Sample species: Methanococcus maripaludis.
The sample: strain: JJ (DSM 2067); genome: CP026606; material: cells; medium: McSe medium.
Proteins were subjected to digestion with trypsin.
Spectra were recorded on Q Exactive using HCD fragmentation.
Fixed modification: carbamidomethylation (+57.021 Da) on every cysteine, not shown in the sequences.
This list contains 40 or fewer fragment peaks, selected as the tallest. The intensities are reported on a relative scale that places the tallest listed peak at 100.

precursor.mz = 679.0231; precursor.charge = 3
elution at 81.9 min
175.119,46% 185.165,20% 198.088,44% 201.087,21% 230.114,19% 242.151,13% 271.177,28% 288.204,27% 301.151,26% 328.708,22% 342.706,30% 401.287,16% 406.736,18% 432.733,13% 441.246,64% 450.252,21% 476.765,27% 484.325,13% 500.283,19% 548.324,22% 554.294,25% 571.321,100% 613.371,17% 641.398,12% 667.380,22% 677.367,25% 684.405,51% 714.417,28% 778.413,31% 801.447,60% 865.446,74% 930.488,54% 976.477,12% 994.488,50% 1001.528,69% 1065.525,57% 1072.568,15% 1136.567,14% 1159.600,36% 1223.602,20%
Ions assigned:
y1 +R 175.119
y2 +L 288.204
y3 +L 401.287
y4 +M[Oxidation] 548.324
y5 +E 677.367
y6 +T 778.413
y7 +S 865.446
y8 +E 994.488
y9 +A 1065.525
y10 +A 1136.567
y11 +S 1223.602
b2 +[Carbamyl]-VK 271.177
b4 +TQ 500.283
b5 +A 571.321
b6 +I 684.405
b6 2+ 342.706
b7 2+ +Q 406.736
b8 2+ +S 450.252
y4-CH4SO 484.325
y5-CH4SO 613.371
y6-CH4SO 714.417
y7-CH4SO 801.447
y8-CH4SO 930.488
y8-H2O 976.477
y9-CH4SO 1001.528
y10-CH4SO 1072.568
y11-CH4SO 1159.600
b5-NH3 554.294
b6-NH3 667.380
b8-H2O 2+ 441.246
b9-H2O 2+ 476.765
internal AE 201.087
internal TQ 230.114
internal IQ 242.151
internal TQA 301.151
Top hit: [Carbamyl]-VKTQAIQSAAESTEM[Oxidation]LLR
Confidence: tentative, 45%
Not ruled out: VK[Carbamyl]TQAIQSAAESTEM[Oxidation]LLR, tentative, 45%
These differ only in where the modification sits.